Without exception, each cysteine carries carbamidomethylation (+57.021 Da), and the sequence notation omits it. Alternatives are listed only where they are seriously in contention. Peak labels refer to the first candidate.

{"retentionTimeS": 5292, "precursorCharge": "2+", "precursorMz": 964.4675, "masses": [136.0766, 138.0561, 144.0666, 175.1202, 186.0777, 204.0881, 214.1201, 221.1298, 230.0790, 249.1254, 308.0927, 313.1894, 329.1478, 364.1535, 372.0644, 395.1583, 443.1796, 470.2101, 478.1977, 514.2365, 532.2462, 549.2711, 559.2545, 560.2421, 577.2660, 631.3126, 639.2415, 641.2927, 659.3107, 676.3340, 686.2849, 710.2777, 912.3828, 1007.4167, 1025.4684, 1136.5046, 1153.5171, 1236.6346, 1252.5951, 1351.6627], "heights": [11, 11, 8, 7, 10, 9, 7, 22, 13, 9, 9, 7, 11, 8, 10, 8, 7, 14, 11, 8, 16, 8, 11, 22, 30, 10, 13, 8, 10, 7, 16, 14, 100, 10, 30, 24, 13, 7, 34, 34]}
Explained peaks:
- 470.2101: y3 +CYK
- 686.2849: y5 +TD
- 912.3828: y7 +PE
- 1025.4684: y8 +L
- 1153.5171: y9 +Q
- 1252.5951: y10 +V
- 1351.6627: y11 +V
- 249.1254: b2 +TF
- 364.1535: b3 +D
- 478.1977: b4 +N
- 577.2660: b5 +V
- 676.3340: b6 +V
- 1136.5046: y9-NH3
- 559.2545: b5-H2O
- 560.2421: b5-NH3
- 659.3107: b6-NH3
- 221.1298: a2
- 549.2711: a5
- 214.1201: NV internal
- 230.0790: DN internal
- 313.1894: NVV internal
- 329.1478: DNV internal
- 443.1796: PETD internal
- 136.0766: imm Y
Suggested sequence: TFDNVVVQLPETDCYK (99%)
PTMs: only the fixed ones
Monoisotopic mass: 1926.9033 Da
Intensity explained: 74%
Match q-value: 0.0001
Protein match: Hemelipoglycoprotein, putative (IscW_ISCW021709, B7Q406)
Taxon: Ixodes scapularis
Neutral mass: 1926.920 Da

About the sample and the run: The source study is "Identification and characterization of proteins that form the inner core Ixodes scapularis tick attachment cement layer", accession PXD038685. The study covers Ixodes scapularis and Oryctolagus cuniculus. The sample: extract: urea protein extract, trypsin digest. For digestion, trypsin was used. Instrument | Q Exactive HF.